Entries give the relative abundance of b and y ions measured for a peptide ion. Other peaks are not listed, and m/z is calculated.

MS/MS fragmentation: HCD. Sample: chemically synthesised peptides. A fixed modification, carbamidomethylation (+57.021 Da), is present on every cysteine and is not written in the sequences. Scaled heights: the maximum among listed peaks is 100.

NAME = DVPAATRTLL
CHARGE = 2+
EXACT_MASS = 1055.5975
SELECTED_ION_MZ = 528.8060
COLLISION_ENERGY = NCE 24
#mz	Intensity [%]	Ion
132.102	1	y1
215.103	3	b2
245.186	1	y2
312.155	1	b3
346.234	1	y3
383.193	1	b4
406.717	1	b8++
421.758	100	y8++
454.230	1	b5
463.259	1	b9++
471.293	1	y9++
502.335	1	y4
555.277	1	b6
603.382	1	y5
674.420	3	y6
745.457	2	y7
812.426	1	b8
842.509	8	y8
925.510	1	b9
$$$$

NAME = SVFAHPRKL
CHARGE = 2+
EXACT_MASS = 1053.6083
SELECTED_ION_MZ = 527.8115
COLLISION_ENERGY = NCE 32
#mz	Intensity [%]	Ion
187.108	32	b2
325.708	30	y5++
334.176	24	b3
361.227	7	y6++
416.298	4	y3
434.761	59	y7++
462.264	7	b8++
484.295	8	y8++
513.351	100	y4
542.272	8	b5
650.410	57	y5
721.447	46	y6
868.515	72	y7
$$$$

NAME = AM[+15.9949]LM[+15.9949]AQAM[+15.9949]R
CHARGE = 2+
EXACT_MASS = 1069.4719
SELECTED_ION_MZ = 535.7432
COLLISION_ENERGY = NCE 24
#mz	Intensity [%]	Ion
175.119	10	y1
219.080	80	b2
261.129	4	y4++
322.154	9	y2
332.164	29	b3
370.165	2	y6++
393.191	26	y3
426.707	33	y7++
479.199	23	b4
500.225	26	y8++
521.250	26	y4
550.236	10	b5
592.287	53	y5
678.295	10	b6
739.323	48	y6
749.332	4	b7
852.407	100	y7
896.367	5	b8
$$$$

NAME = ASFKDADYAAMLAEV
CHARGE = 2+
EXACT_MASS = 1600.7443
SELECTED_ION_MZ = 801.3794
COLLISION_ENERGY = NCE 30
#mz	Intensity [%]	Ion
118.086	6	y1
247.129	13	y2
318.166	8	y3
431.250	5	y4
449.701	11	b8++
485.219	53	b9++
520.738	62	b10++
549.267	5	b5
586.258	21	b11++
620.304	5	b6
642.800	8	b12++
735.331	15	b7
898.394	15	b8
969.431	22	b9
1040.468	100	b10
1171.509	61	b11
1284.593	9	b12
1355.630	5	b13
$$$$

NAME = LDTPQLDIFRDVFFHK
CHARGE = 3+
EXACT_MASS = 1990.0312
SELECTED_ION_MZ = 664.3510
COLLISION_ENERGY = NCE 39
#mz	Intensity [%]	Ion
147.113	32	y1
229.118	100	b2
284.172	58	y2
330.166	10	b3
431.240	16	y3
474.756	2	y7++
548.290	2	y8++
578.309	8	y4
604.832	11	y9++
662.346	10	y10++
677.377	9	y5
718.888	16	y11++
782.917	12	y12++
792.404	4	y6
831.444	26	y13++
881.967	4	y14++
939.481	3	y15++
948.505	4	y7
1095.573	7	y8
1208.657	8	y9
1323.684	8	y10
1436.769	11	y11
1564.827	3	y12
$$$$

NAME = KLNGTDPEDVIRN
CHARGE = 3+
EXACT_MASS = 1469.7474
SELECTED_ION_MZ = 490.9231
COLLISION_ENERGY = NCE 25
#mz	Intensity [%]	Ion
133.061	25	y1
242.186	4	b2
251.161	5	y4++
289.162	12	y2
308.674	4	y5++
315.166	2	b6++
356.229	5	b3
363.693	14	b7++
402.246	52	y3
421.722	44	y7++
428.214	5	b8++
479.235	3	y8++
485.727	7	b9++
501.314	27	y4
514.298	5	b5
535.262	2	b10++
616.341	98	y5
629.325	100	b6
669.854	10	b12++
726.378	10	b7
745.384	10	y6
842.437	4	y7
855.421	10	b8
970.448	23	b9
1069.516	3	b10
$$$$

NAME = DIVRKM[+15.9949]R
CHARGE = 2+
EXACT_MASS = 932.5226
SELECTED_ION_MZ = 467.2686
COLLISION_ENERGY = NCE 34
#mz	Intensity [%]	Ion
175.119	100	y1
229.118	21	b2
353.213	3	y5++
409.755	48	y6++
450.249	10	y3
484.288	3	b4
612.383	5	b5
759.418	7	b6
$$$$

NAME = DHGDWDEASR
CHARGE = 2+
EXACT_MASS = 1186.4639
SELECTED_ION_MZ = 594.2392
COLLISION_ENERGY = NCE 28
#mz	Intensity [%]	Ion
175.119	4	y1
253.093	100	b2
262.151	3	y2
310.115	11	b3
333.188	7	y3
425.142	13	b4
428.149	1	b7++
462.231	16	y4
536.726	47	y9++
611.221	4	b5
726.248	7	b6
763.337	19	y6
855.290	3	b7
878.364	13	y7
926.328	2	b8
935.385	82	y8
1013.360	1	b9
$$$$

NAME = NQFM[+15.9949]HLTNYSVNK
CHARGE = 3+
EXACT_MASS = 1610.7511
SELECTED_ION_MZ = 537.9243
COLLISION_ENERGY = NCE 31
#mz	Intensity [%]	Ion
147.113	13	y1
243.109	13	b2
261.156	22	y2
305.663	2	y5++
337.639	1	b5++
360.224	8	y3
447.256	17	y4
538.280	100	y9++
610.320	12	y5
611.798	8	y10++
674.271	2	b5
685.332	23	y11++
724.362	16	y6
825.410	20	y7
938.494	8	y8
1075.553	8	y9
$$$$